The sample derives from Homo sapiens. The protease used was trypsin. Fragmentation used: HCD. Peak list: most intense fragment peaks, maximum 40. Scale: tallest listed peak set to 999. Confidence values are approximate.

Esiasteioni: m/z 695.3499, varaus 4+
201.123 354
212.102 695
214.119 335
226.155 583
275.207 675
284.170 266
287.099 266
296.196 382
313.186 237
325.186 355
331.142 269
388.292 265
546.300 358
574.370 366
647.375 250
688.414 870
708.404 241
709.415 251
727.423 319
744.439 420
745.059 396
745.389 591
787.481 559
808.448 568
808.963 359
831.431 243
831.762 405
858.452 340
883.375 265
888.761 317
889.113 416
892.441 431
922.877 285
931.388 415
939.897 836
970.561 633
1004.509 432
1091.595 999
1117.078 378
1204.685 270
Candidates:
1) NGDTASPKEYTAGREADDIVNWLKK (confidence 90%)
Modifications: none
Monoisotopic mass: 2777.3620 Da
Precursor mass error: +3.0 ppm
Intensity explained: 45%
Backbone bonds with an ion: 10 of 24
Source protein: Protein disulfide-isomerase (P4HB, P07237)
Location: 107-131
Protein's organism: Homo sapiens
Fragment annotation: 275.207 = y2, 388.292 = y3, 574.370 = y4, 688.414 = y5, 787.481 = y6, 858.452 = y15^2, 1004.509 = y17^2, 1117.078 = y19^2, 745.059 = y19^3, 831.431 = y22^3, 287.099 = b3, 939.897 = b18^2, 883.375 = b9-17, 931.388 = b18-17^2, 313.186 = internal SPK, 745.389 = y19^3 iso1, 831.762 = y22^3 iso1